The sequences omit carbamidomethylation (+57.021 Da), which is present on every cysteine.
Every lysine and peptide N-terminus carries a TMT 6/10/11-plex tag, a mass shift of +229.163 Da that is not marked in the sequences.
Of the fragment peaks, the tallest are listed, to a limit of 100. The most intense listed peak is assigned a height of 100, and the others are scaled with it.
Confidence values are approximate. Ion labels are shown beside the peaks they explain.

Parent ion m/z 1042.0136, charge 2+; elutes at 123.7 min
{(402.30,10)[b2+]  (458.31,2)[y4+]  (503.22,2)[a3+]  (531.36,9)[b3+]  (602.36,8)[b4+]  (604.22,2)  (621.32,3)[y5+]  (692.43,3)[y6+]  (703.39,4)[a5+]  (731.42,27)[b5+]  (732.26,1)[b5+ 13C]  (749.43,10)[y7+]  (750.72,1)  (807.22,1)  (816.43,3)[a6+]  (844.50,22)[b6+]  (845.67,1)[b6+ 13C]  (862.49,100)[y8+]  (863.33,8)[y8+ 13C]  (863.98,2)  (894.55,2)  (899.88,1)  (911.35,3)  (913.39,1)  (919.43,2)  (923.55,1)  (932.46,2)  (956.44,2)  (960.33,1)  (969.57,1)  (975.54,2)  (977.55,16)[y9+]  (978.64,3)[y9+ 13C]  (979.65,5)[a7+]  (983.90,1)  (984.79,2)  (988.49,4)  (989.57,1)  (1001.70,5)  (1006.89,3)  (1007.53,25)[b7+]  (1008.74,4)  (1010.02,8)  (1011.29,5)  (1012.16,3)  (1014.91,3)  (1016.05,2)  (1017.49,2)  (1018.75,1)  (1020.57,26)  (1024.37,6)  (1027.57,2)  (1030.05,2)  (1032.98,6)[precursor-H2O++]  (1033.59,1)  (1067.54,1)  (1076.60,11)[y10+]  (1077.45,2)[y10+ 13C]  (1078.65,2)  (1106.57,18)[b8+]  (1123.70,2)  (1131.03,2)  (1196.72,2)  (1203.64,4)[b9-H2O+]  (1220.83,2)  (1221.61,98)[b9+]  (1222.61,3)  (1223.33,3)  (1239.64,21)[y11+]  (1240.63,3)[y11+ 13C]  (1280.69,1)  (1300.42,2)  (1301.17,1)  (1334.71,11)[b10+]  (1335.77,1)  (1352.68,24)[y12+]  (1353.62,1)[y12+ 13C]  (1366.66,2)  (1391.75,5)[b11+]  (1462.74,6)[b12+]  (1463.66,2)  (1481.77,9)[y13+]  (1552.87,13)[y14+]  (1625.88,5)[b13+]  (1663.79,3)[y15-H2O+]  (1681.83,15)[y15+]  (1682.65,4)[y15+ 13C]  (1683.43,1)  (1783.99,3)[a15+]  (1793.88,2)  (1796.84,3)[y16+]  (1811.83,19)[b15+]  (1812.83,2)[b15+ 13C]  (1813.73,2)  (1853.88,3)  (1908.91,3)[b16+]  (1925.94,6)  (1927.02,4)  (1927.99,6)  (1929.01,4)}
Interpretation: GDEAELYVDIGAYGEPR
Probability correct: 99%
Chemical formula: C89[13C]4H140N21[15N]O32
Mass error: +0.9 ppm
Explained intensity: 78%
Bond coverage: 15 of 16
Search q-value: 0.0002
Order not fixed by the main ion series: G14-E15

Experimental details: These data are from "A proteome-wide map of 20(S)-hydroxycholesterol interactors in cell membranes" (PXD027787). Organism: Mus musculus. Conditions of this sample: strain: NIH3T3; material: cell lysate; extract: biotinylated 20(S)-hydroxycholesterol probe pulldown; method: TMT6plex labelling, real-time search. Digestion of the proteins employed trypsin. Fragmentation = CID. Fragment masses are of low resolution, good to about 0.5 m/z.